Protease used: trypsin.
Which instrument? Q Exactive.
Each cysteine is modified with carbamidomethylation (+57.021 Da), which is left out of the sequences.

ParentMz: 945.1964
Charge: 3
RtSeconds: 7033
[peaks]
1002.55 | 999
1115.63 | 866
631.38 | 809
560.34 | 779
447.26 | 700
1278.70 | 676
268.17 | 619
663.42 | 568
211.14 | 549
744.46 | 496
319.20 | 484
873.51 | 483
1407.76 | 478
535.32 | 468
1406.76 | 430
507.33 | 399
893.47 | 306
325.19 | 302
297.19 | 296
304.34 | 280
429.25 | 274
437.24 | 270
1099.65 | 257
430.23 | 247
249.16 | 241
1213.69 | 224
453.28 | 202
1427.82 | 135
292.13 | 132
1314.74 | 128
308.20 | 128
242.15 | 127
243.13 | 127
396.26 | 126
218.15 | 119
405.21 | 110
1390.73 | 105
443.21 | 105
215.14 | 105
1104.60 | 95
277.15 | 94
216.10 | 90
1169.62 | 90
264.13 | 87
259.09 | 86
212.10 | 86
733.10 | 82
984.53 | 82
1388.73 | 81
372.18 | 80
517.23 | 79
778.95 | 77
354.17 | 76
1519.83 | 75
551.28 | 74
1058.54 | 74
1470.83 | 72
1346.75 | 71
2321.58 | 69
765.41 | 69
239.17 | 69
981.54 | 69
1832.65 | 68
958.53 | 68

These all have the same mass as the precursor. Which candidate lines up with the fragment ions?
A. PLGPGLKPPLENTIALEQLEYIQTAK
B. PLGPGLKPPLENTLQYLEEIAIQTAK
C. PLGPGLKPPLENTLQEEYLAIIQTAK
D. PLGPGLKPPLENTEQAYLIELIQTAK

The peptide is PLGPGLKPPLENTLQYLEEIAIQTAK (B). Per candidate, the matched b and y ions number 14 for A, 20 for B, 16 for C and 12 for D.

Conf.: 0.99
Assigned peaks: 1002.55 is y9 | 1115.63 is y10 | 631.38 is y6 | 560.34 is y5 | 447.26 is y4 | 1278.70 is y11 | 268.17 is b3 | 663.42 is b7 | 211.14 is b2 | 744.46 is y7 | 319.20 is y3 | 873.51 is y8 | 1407.76 is y12 isotope | 535.32 is b6 | 1406.76 is y12 | 507.33 is a6 | 325.19 is internal LGPG | 429.25 is y4-H2O | 437.24 is internal PPLE | 1099.65 is b11 | 430.23 is y4-NH3 | 249.16 is internal YL-CO | 1213.69 is b12 | 1427.82 is b14 | 292.13 is internal QY | 1314.74 is b13 | 308.20 is internal PPL | 242.15 is internal LQ | 243.13 is internal LE | 396.26 is internal PGLK | 218.15 is y2 | 405.21 is internal LQY | 443.21 is internal EEIA | 215.14 is internal TL | 277.15 is internal YL | 216.10 is internal NT | 264.13 is internal QY-CO | 259.09 is internal EE | 212.10 is internal GPG | 984.53 is y9-H2O | 1388.73 is y12-H2O | 372.18 is internal LEE | 354.17 is internal LEE-H2O | 1519.83 is y13 | 551.28 is internal PPLEN